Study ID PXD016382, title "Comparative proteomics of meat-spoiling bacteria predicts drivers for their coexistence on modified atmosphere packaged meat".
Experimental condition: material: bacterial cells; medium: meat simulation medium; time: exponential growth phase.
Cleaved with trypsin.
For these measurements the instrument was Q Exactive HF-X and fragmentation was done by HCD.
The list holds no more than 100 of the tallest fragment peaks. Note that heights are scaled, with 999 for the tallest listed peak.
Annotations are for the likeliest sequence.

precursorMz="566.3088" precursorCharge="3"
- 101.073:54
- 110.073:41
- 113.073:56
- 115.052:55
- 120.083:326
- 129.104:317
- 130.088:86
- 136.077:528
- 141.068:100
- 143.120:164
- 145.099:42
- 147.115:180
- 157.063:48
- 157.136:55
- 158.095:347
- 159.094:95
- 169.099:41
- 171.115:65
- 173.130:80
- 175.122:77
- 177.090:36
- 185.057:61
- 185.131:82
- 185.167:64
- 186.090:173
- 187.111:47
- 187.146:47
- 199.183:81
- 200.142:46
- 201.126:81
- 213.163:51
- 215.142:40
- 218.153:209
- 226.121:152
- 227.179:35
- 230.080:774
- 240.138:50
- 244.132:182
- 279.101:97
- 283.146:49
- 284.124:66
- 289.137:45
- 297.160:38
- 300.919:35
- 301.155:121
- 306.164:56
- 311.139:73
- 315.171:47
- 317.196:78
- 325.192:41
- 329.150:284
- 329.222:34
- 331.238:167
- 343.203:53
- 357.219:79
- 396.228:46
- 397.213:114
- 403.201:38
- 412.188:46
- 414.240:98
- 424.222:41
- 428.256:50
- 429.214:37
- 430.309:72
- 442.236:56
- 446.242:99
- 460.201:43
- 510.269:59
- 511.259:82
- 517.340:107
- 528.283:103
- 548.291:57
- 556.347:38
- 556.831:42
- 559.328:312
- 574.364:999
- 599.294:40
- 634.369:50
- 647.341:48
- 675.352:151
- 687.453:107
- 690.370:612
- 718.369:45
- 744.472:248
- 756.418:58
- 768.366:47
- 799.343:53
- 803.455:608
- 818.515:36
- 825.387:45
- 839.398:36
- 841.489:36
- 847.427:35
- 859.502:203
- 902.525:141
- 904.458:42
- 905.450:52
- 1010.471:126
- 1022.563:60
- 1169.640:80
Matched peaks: 147.115 (y(1)), 218.153 (y(2)), 331.238 (y(3)), 430.309 (y(4)), 517.340 (y(5)), 574.364 (y(6)), 687.453 (y(7)), 744.472 (y(8)), 859.502 (y(9)), 1022.563 (y(10)), 1169.640 (y(11)), 756.418 (y(14) 2+), 186.090 (b(2)), 429.214 (b(4)), 528.283 (b(5)), 675.352 (b(6)), 1010.471 (b(9)), 129.104 (y(1)-H2O), 130.088 (y(1)-NH3), 200.142 (y(2)-H2O), 201.126 (y(2)-NH3), 556.347 (y(6)-H2O), 841.489 (y(9)-H2O), 412.188 (b(4)-NH3), 510.269 (b(5)-H2O), 511.259 (b(5)-NH3), 158.095 (a(2)), 143.120 (internal GL-CO), 157.136 (internal IA-CO), 169.099 (internal SV-H2O), 171.115 (internal GL), 185.131 (internal IA), 185.167 (internal VI-CO), 187.111 (internal SV), 213.163 (internal VI), 244.132 (internal DK), 279.101 (internal YD), 315.171 (internal ADK), 343.203 (internal DKV), 357.219 (internal LGSV), 414.240 (internal ADKV), 120.083 (imm(F)), 136.077 (imm(Y))
First choice: NADKVFYDGLGSVIAK (confident)
Elemental formula: C77H121N19O24; Mass error: +12.6 ppm; Matched intensity: 52%; Bond coverage: 13 of 15; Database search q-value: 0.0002; Protein: M42 family metallopeptidase (RAK27_07355, A0AAW9JV50); Position in protein: 36-51; Residues the ladder does not order: N1-A2, D3-K4